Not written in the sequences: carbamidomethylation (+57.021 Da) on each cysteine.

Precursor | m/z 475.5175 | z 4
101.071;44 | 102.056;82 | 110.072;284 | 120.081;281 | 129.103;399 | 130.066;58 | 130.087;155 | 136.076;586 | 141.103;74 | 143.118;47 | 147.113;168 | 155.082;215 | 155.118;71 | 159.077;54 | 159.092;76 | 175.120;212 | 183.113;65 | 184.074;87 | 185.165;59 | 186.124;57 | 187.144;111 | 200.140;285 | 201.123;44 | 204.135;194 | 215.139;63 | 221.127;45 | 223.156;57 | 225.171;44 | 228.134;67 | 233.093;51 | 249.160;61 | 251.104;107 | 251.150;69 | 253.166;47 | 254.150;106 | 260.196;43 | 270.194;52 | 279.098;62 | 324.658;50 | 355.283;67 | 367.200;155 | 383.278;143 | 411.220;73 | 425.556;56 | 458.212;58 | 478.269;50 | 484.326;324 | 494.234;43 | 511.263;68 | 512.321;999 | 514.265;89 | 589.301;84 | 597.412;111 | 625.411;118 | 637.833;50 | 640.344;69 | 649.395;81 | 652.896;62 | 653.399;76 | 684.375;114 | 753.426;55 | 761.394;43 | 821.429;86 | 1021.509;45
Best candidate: RLIEIPGVAEHGLFYGK (prob. 0.99)
Calculated monoisotopic mass: 1898.0414 Da
Error: -0.3 ppm
Explained intensity: 68%
Interpreted peaks: b4 (512.321), imm. Y (136.076), y1-H2O (129.103), a4 (484.326), imm. H (110.072), imm. F (120.081), int PG (155.082), y2 (204.135), y1 (147.113), y3 (367.200), y1-NH3 (130.087), b3 (383.278), b5 (625.411), y6 (684.375), a5 (597.412), int PGV (254.150), y4 (514.265), y7 (821.429), y11++ (589.301), imm. E (102.056), y7++ (411.220), y9++ (511.263), int GVA (228.134), a3 (355.283), y2-H2O (186.124), y12+++ (425.556), b2 (270.194), y12++ (637.833), b2-NH3 (253.166), y9 (1021.509)

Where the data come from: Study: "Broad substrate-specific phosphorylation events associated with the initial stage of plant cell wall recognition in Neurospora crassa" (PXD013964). Sample: Neurospora crassa. Conditions of this sample: strain: FGSC 2489; genotype: wild type; medium: Vogel's salts, pre-grown on 2% sucrose; treatment: D-xylose; dose: 2 mM; time: 2 minute. Proteins were proteolysed with trypsin. Which instrument? Q Exactive.